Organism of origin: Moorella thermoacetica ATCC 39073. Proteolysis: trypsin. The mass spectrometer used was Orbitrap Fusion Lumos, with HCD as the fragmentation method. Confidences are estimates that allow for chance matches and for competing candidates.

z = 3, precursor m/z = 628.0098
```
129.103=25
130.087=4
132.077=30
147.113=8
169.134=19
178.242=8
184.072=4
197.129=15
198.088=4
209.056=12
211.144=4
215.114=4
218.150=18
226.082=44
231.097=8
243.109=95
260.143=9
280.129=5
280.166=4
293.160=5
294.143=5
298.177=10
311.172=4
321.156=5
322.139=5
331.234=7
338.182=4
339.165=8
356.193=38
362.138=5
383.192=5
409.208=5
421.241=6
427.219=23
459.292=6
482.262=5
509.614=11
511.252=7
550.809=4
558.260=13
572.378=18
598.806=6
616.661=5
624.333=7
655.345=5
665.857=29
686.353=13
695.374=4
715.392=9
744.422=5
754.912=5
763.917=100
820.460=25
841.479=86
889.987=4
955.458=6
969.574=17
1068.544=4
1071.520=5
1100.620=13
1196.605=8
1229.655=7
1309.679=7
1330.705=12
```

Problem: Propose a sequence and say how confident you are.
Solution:
  NQLPVTEMKPGDIGAIAK (99%)

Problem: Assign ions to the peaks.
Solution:
147.113: y1
218.150: y2
331.234: y3
459.292: y5
572.378: y6
744.422: y8
841.479: y9
421.241: y9(2+)
969.574: y10
1100.620: y11
550.809: y11(2+)
1229.655: y12
1330.705: y13
665.857: y13(2+)
715.392: y14(2+)
763.917: y15(2+)
509.614: y15(3+)
820.460: y16(2+)
243.109: b2
356.193: b3
129.103: y1-18
130.087: y1-17
754.912: y15-18(2+)
226.082: b2-17
338.182: b3-18
339.165: b3-17
215.114: a2
169.134: PV-28 internal
197.129: PV internal
211.144: LP internal
231.097: TE internal
260.143: MK internal
280.166: PVT-18 internal
298.177: PVT internal
362.138: TEM internal
383.192: PGDI internal
427.219: PVTE internal
511.252: PGDIGA internal
558.260: PVTEM internal
686.353: PVTEMK internal